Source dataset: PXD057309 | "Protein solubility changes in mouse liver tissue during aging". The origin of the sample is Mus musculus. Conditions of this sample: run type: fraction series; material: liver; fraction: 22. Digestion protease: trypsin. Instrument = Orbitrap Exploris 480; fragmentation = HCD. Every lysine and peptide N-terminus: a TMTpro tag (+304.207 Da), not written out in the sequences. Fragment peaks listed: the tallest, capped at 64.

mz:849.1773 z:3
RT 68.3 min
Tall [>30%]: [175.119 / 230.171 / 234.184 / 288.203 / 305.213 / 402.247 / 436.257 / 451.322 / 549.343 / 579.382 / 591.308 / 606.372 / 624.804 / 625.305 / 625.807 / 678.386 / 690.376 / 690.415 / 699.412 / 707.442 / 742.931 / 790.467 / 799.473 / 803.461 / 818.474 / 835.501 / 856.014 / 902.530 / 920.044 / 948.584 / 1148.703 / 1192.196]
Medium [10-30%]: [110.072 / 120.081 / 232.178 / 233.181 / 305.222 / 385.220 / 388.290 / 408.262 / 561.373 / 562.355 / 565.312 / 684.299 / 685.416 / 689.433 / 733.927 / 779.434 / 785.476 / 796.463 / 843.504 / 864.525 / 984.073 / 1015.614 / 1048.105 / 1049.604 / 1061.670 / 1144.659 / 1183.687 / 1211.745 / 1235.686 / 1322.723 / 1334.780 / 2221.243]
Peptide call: MLETKWSLLQQQK
Est. probability: 99%
Modified residues: only the fixed ones; Calculated monoisotopic mass: 2544.4920 Da; Precursor error: +7.1 ppm; Share of listed intensity explained: 52%; Bond coverage: 12 of 12; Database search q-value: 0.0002; Organism: Mus musculus; Observed mass: 2544.510 Da; Stretches of unproven order: none
Interpreted peaks: intact tag 305.213, a1+ 408.262, b1+ 436.257, y1+ 451.322, b2+ 549.343, y2-H2O+ 561.373, y2-NH3+ 562.355, y2+ 579.382, b5++ 606.372, b3+ 678.386, y3-H2O+ 689.433, y3-NH3+ 690.415, b6++ 699.412, y3+ 707.442, b7-H2O++ 733.927, b7++ 742.931, b4+ 779.434, b8-H2O++ 790.467, b8++ 799.473, y4-NH3+ 818.474, y4+ 835.501, p-NH3+++ 843.504, b9++ 856.014, b10++ 920.044, y5+ 948.584, b11++ 984.073, b12++ 1048.105, y6+ 1061.670, y7+ 1148.703, b5+ 1211.745, y8+ 1334.780